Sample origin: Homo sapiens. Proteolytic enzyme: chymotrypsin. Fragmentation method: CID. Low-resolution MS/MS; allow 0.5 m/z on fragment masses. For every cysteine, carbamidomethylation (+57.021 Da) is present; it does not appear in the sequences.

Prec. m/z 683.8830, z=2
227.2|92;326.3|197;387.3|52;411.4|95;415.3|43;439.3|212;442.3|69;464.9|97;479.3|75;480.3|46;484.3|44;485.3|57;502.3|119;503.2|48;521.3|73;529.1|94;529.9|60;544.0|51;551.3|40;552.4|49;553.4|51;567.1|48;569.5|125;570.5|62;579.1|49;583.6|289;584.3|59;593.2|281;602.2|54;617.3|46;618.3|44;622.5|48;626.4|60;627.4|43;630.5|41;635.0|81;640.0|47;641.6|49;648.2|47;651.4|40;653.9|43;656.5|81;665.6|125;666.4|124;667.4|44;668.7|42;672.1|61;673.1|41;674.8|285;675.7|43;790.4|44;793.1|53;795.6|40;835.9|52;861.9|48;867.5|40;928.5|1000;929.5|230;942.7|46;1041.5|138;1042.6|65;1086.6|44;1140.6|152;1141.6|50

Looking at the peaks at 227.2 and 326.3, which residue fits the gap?
With a residue mass of 99.1, valine (V) matches the gap of 99.1.

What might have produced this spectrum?
IIVIPVDDETPR - very high, 99%

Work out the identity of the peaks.
mz,ion
227.2,b2
326.3,b3
411.4,a4
439.3,b4
464.9,y8(2+)
484.3,y4-H2O
485.3,y4-NH3
502.3,y4
503.2,y4 13C
521.3,y9(2+)
617.3,y5
674.8,precursor-H2O(2+)
928.5,y8
929.5,y8 13C
1041.5,y9
1042.6,y9 13C
1140.6,y10
1141.6,y10 13C

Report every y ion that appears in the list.
y4, y5, y8, y9 and y10.